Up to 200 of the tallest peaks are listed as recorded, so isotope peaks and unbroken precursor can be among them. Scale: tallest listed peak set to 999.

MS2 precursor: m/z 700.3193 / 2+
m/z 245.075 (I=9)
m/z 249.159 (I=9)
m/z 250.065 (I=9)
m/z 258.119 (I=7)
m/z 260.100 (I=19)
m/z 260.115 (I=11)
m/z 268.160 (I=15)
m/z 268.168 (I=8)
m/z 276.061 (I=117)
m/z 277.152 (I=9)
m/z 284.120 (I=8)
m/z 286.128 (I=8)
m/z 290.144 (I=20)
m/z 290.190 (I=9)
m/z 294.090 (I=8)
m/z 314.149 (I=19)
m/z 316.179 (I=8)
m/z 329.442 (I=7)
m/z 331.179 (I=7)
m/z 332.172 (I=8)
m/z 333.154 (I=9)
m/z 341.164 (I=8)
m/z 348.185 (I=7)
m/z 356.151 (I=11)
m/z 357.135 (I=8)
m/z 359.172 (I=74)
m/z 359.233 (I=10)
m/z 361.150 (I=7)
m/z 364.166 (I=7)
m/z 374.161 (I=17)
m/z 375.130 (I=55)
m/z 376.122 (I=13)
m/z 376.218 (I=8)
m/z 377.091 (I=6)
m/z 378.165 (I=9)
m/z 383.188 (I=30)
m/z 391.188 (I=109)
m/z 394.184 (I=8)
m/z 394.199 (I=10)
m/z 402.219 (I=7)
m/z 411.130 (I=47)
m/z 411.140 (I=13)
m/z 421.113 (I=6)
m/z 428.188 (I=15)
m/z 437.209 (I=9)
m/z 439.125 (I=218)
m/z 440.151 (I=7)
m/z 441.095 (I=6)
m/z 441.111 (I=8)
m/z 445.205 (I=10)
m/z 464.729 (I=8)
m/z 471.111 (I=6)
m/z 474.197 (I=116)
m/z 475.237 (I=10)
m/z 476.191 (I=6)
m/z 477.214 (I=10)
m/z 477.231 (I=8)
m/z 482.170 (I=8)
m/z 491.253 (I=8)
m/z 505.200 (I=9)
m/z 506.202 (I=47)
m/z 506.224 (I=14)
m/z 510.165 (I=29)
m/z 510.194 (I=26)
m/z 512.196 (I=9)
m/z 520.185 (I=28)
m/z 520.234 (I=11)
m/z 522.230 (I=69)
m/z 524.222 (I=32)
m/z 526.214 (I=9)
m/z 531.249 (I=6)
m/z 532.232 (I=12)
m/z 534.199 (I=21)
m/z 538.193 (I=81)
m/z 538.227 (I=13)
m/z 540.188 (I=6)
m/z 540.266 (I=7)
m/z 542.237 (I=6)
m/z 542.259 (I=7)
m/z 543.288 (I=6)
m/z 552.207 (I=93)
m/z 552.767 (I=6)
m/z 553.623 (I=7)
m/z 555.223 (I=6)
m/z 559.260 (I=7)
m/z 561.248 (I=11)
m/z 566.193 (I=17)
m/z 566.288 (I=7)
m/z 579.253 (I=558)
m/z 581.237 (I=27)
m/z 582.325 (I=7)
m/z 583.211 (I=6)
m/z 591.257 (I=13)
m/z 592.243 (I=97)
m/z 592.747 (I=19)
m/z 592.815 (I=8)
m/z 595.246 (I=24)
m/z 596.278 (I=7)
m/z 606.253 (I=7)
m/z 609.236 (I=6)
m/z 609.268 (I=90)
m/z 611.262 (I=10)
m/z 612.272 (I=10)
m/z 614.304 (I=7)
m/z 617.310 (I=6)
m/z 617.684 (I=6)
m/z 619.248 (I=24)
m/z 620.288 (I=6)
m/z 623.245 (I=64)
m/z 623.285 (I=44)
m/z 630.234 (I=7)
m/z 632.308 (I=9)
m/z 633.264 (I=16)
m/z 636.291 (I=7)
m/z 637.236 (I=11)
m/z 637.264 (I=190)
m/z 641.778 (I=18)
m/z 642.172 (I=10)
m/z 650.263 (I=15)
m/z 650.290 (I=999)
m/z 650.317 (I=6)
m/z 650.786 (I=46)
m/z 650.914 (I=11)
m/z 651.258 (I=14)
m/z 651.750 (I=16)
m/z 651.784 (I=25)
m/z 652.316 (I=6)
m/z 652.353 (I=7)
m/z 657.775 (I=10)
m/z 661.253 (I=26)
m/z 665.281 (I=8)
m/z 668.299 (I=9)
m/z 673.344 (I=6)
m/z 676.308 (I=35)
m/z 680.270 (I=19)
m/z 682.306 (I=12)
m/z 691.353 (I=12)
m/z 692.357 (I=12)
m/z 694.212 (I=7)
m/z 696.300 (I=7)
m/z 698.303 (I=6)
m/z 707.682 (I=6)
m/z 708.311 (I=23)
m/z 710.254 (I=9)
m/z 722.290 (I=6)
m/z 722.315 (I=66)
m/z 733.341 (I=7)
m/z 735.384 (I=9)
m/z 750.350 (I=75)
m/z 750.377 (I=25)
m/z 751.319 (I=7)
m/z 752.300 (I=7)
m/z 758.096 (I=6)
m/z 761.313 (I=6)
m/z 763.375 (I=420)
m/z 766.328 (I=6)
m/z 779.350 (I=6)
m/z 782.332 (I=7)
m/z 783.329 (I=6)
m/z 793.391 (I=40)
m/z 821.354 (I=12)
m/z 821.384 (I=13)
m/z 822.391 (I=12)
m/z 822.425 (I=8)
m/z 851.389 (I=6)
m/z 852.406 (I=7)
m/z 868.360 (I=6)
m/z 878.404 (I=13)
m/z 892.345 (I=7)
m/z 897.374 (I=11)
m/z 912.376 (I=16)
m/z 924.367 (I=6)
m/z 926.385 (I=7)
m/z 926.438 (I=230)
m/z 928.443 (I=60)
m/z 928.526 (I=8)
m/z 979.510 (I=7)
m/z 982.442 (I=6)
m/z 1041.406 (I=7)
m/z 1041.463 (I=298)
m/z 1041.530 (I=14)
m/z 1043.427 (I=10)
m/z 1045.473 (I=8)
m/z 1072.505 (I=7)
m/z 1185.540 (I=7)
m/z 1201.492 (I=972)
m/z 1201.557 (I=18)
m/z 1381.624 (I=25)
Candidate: VVC[+57.0215]DYIAGMTDR, near certain, 99%
Mods: carbamidomethylation on C3
Elemental formula: C58H94N16O20S2
Theoretical neutral mass: 1398.6272 Da
Intensity explained: 73%
Bonds covered: 9 of 11
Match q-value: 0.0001
Species: Caulobacter vibrioides
Fragment ions: internal YI-28 249.16 | internal C[+57.0215]D 276.06 | internal YI 277.15 | y2 290.14 | a3 331.18 | b3-18 341.16 | b3 359.17 | internal AGMT 361.15 | y3-17 374.16 | internal VC[+57.0215]D 375.13 | y3 391.19 | internal C[+57.0215]DY 439.13 | b4 474.20 | y4-17 505.20 | y4 522.23 | internal VC[+57.0215]DY 538.19 | internal C[+57.0215]DYI 552.21 | y5-18 561.25 | y5 579.25 | y10-18^2 592.24 | y10-18^2+i 592.75 | a5 609.27 | b5-18 619.25 | y6-17 633.26 | b5 637.26 | y11-18^2 641.78 | y6 650.29 | b6 750.35 | y7 763.38 | a7 793.39 | b7 821.38 | b7+i 822.39 | b8 878.40 | y8 926.44 | y9 1041.46 | y10 1201.49

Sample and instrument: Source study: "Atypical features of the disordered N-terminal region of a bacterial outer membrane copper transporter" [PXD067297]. Derived from Caulobacter vibrioides NA1000. Sample conditions: strain: NA1000; medium: PYE. Digestion: trypsin. What were the spectra measured on? timsTOF Pro.